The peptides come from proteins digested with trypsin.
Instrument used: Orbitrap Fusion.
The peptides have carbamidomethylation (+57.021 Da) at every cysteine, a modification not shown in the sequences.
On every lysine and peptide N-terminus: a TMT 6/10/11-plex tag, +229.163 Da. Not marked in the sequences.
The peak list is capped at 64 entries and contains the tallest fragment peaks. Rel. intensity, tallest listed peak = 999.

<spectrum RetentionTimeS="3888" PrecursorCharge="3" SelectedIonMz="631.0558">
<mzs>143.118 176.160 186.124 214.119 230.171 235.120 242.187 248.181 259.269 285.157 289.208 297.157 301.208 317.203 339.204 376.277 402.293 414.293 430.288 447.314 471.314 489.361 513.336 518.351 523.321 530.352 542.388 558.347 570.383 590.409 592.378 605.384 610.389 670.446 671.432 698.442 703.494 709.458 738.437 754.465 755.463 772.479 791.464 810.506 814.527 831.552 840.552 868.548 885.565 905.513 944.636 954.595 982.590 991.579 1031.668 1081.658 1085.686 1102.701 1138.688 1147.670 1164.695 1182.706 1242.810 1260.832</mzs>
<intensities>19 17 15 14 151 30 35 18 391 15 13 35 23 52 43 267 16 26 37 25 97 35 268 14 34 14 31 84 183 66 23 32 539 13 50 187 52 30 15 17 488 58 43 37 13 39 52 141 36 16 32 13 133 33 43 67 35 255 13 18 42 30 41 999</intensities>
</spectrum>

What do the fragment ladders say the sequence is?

The precursor at m/z 631.0558, charge 3+, has a neutral mass of 1890.146 Da.

y-ion ladder, read starting at the C-terminus, from H2O plus a proton (19.018):
y1 376.277: +357.259 = K(+229.16)
y2 513.336: +137.059 = H
y3 610.389: +97.053 = P
y4 709.458: +99.069 = V
y5 810.506: +101.048 = T
From the final y ion to the full peptide (MH+): 1080.65 = residues left unassigned

b ladder from the N-terminus, baseline proton = 1.007:
b1 301.208: +300.201 = A with the terminal +229.16
b2 414.293: +113.085 = L/I
b3 471.314: +57.021 = G
b4 570.383: +99.069 = V
b5 698.442: +128.059 = Q
b6 755.463: +57.021 = G
b7 868.548: +113.085 = L/I
b8 982.590: +114.042 = N
b9 1081.658: +99.068 = V
b10 1182.706: +101.048 = T

Peptide match ALGVQGINVTVPHK; calc. mass 1890.146 Da. Caveat: nothing in these steps tells L from I.

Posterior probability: 0.99
Ions assigned:
186.124: NV-CO internal
214.119: NV internal
230.171: tag ion
235.120: PH internal
285.157: GVQ internal
301.208: b1
376.277: y1
414.293: b2
471.314: b3
513.336: y2
542.388: a4
570.383: b4
592.378: y3-H2O
610.389: y3
670.446: a5
698.442: b5
709.458: y4
738.437: b6-NH3
755.463: b6
810.506: y5
840.552: a7
868.548: b7
954.595: a8
982.590: b8
1081.658: b9
1164.695: b10-H2O
1182.706: b10